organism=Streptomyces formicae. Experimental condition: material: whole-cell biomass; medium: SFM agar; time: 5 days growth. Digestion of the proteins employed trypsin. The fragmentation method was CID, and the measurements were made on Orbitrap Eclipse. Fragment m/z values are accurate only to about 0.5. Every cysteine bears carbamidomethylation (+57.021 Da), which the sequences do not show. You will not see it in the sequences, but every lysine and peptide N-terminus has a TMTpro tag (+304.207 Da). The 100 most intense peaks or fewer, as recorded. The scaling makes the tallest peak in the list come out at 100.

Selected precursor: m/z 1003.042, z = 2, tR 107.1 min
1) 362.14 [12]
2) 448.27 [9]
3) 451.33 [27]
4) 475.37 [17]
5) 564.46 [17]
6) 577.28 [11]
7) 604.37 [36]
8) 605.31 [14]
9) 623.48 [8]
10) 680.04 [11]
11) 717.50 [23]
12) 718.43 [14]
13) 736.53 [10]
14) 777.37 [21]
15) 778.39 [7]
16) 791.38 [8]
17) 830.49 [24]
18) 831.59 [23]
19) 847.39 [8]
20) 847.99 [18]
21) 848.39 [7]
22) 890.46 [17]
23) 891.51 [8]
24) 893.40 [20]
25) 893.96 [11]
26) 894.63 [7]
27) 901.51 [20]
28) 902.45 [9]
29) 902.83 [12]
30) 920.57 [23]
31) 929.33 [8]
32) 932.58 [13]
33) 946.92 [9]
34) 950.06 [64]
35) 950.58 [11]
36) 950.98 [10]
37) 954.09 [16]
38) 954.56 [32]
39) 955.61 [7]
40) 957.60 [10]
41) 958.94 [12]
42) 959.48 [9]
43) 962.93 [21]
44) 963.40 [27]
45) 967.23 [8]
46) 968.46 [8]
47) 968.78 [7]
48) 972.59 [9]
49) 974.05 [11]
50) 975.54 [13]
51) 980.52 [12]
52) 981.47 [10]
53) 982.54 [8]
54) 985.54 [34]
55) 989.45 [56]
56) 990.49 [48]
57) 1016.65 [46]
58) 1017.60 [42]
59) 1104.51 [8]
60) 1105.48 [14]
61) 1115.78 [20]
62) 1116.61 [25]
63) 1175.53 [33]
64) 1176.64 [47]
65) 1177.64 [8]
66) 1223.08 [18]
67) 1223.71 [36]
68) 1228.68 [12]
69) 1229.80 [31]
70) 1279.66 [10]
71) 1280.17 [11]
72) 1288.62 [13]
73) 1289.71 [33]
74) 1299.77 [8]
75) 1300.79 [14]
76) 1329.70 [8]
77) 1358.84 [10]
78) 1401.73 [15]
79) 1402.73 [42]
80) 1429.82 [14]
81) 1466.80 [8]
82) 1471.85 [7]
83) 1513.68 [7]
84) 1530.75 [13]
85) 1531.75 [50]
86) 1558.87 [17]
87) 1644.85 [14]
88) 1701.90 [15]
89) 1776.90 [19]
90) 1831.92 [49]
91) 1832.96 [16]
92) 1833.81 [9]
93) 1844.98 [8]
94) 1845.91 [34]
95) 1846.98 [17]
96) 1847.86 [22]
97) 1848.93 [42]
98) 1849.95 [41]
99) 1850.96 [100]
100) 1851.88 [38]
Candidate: GIELLADVLAEETGDR
Reliability: 99%
Modifications: only the fixed ones; Calculated monoisotopic mass: 2004.0700 Da; Cleavages seen: 12 of 15; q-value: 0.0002; From protein: Transcriptional regulator, TetR family (KY5_3891c, A0A291QB22); Species: Streptomyces formicae; Precursor neutral mass: 2004.069 Da; Order not fixed by the main ion series: T13-R16
Peak identities:
ion	m/z
y4	448.27
y5	577.28
y7	777.37
y8	890.46
y9	989.45
y10	1104.51
y11	1175.53
y12	1288.62
y13	1401.73
y14	1530.75
b1	362.14
b2	475.37
b3	604.37
b4	717.50
b5	830.49
b6	901.51
b7	1016.65
b8	1115.78
b9	1228.68
b10	1299.77
y14-NH3	1513.68
b3 isotope	605.31
b4 isotope	718.43
y7 isotope	778.39
y8 isotope	891.51
b6 isotope	902.45